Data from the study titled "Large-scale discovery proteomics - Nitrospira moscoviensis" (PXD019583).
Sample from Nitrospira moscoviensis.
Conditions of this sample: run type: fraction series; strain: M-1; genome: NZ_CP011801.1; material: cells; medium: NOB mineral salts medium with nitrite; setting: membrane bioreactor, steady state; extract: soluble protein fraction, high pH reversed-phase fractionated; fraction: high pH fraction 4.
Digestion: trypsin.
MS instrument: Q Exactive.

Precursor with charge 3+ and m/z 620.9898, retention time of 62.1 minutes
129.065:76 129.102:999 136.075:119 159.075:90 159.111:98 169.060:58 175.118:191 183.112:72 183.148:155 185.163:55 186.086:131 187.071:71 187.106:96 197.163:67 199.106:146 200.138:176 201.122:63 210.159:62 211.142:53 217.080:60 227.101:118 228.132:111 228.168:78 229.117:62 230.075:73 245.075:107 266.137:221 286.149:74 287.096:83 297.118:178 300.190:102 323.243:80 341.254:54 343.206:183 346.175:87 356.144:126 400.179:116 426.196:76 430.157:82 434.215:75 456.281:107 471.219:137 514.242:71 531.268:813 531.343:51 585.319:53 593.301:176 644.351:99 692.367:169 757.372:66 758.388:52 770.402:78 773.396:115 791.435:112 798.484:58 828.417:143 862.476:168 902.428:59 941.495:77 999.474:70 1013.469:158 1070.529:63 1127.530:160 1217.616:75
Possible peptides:
1. NLEVHVVAPEEIPMQR 99%
Theoretical neutral mass: 1859.9564 Da; Intensity explained: 36%; Backbone bonds with an ion: 11 of 15; From protein: Ferredoxin--NAD(+) reductase (NITMOv2_1384, A0A0K2GA10); Residues: 293-308; Precursor neutral mass: 1859.948 Da; Residues the ladder does not order: N1-L2, E3-H5, M14-Q15
Assigned peaks:
175.118,y1
200.138,a2
228.132,b2
266.137,y4^2
286.149,y2-17
356.144,internal PEE
434.215,y3
514.242,y4-17
531.268,y4
593.301,b5
644.351,y5
692.367,b6
773.396,y6
791.435,b7
862.476,b8
902.428,y7
1070.529,y9
1217.616,b11